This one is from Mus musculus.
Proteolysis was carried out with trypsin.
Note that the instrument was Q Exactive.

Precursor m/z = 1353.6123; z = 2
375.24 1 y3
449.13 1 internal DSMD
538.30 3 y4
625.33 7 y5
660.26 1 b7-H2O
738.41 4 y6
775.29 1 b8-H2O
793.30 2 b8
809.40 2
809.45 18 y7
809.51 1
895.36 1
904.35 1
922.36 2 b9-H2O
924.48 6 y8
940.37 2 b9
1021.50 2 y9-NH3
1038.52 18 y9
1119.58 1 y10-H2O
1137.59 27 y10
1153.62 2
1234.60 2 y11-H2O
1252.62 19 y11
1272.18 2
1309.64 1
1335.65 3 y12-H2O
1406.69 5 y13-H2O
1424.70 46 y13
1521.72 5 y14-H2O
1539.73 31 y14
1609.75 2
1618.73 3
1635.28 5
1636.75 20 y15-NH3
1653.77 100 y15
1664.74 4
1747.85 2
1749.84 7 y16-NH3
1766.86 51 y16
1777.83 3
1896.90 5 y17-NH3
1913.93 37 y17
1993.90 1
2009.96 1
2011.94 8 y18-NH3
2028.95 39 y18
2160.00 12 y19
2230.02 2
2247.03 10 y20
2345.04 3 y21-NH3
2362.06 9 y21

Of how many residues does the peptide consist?
25 residues in total.

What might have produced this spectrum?
ASSVDSMDFINDATDVNDALSYVTR (near certain)

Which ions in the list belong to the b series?
b8 and b9.

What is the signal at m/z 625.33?
m/z 625.33 represents y5, namely the last 5 residues (SYVTR), charge 1+.